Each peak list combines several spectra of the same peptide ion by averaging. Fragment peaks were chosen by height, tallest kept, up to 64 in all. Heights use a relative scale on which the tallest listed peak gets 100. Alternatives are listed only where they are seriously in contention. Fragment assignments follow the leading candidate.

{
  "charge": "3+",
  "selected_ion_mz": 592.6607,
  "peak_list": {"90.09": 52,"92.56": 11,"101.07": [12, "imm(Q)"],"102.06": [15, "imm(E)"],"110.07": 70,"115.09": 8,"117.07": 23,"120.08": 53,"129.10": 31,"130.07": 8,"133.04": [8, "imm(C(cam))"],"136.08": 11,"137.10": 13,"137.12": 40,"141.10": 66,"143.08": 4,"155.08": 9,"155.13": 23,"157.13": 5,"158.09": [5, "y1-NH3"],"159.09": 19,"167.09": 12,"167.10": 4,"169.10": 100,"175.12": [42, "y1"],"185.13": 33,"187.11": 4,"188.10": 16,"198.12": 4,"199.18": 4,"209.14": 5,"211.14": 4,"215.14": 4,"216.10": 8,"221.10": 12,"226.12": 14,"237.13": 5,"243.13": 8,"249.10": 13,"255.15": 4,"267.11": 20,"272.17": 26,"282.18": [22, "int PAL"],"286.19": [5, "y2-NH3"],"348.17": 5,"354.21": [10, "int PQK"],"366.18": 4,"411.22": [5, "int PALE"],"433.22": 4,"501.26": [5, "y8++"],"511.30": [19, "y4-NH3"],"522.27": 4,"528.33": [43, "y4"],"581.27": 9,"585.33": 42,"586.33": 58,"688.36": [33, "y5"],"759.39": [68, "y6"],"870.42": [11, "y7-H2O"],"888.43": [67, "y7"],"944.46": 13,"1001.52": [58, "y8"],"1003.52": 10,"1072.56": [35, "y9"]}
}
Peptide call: VAK(+8.01)SNVPALEAC(+57.02)PQKR (very strong)
Mods: a heavy SILAC label on K3 and carbamidomethylation on C12
Elemental formula: C69[13C]6H130N22[15N]2O23S
Protein match: Small ribosomal subunit protein uS12 (rpsL, P0A7S3)
Protein positions: 16-31
Order taken from the database: V1-P7, P13-K15

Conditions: The sample is from Escherichia coli. MS2 fragmentation method: HCD.